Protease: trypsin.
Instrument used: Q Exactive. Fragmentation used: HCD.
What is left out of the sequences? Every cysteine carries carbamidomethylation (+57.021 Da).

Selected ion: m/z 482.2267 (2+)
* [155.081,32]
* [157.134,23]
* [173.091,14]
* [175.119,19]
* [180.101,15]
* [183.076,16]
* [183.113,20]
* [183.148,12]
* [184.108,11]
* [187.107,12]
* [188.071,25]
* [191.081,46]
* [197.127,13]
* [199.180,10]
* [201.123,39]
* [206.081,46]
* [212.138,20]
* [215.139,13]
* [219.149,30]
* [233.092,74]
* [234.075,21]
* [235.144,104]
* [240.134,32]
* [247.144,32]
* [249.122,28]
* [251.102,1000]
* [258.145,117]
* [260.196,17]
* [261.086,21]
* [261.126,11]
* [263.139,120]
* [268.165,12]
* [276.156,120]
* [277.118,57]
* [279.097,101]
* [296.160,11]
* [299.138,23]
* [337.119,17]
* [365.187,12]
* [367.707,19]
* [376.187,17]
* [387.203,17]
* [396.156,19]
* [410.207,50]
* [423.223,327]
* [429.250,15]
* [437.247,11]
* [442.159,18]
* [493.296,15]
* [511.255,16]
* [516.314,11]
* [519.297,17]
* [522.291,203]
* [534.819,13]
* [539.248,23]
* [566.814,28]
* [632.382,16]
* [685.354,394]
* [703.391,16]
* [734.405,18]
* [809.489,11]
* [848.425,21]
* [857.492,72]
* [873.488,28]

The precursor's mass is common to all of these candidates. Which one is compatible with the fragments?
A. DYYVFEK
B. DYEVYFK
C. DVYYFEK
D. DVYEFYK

Final answer: A, DYYVFEK. b and y ions with a match: 7 for A, 3 for B, 3 for C and 1 for D.

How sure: secure
Fragment assignments:
219.15,internal-VF-CO
235.14,internal-YV-CO
247.14,internal-VF
249.12,internal-FE-CO
251.10,a2
258.15,y2-H2O
261.09,b2-H2O
263.14,internal-YV
276.16,y2
277.12,internal-FE
279.10,b2
376.19,internal-VFE
410.21,internal-YVF
423.22,y3
442.16,b3
522.29,y4
539.25,internal-YVFE
685.35,y5
848.43,y6